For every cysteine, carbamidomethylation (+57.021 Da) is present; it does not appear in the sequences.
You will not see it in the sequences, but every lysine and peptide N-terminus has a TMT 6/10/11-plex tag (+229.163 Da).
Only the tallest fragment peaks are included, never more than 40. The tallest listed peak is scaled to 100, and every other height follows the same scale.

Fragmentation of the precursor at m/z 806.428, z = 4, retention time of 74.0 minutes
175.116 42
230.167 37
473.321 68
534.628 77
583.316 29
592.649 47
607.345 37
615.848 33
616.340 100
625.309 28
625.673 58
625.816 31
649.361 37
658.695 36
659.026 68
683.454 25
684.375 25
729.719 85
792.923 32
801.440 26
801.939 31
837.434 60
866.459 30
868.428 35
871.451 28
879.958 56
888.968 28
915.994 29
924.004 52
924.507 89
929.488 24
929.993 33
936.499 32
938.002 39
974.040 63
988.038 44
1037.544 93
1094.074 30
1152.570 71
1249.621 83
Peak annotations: {"1037.54": "y9", "1249.62": "y11", "534.63": "b12^3+", "1152.57": "y10", "659.03": "b16^3+ isotope", "837.43": "y7", "625.67": "b15^3+", "879.96": "b14-17^2+", "592.65": "b14^3+", "175.12": "y1", "938.00": "b15^2+", "230.17": "cleaved tag", "607.35": "y5", "658.70": "b16^3+", "929.99": "b15-17^2+ isotope", "792.92": "b12-17^2+", "936.50": "y8", "625.82": "y11^2+ isotope", "801.94": "b12^2+ isotope", "625.31": "y11^2+", "801.44": "b12^2+", "929.49": "b15-17^2+"}
Ranked matches:
1. VSYRPTQVGRLDSSVVPN(deam)TVTEFAITR (prob. 90%)
Mods: deamidation on N18; Calculated mass: 3221.7247 Da; Share of listed intensity explained: 56%; Backbone bonds with an ion: 10 of 26; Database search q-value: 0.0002; Protein: Tenascin-R (Tnr, Q8BYI9); Position in protein: 896-922; Order taken from the database: V1-D12, T21-E22, F23-T26

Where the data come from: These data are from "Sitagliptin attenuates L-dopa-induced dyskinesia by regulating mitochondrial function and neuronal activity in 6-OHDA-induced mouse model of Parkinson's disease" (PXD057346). Derived from Mus musculus. Recorded for this sample: run type: fraction series; material: striatum; mixed conditions: vehicle + L-dopa and sitagliptin + L-dopa; fraction: fraction 05. Enzyme used for proteolysis: trypsin. The peptide ions were fragmented by HCD; the mass spectrometer was Orbitrap Exploris 240.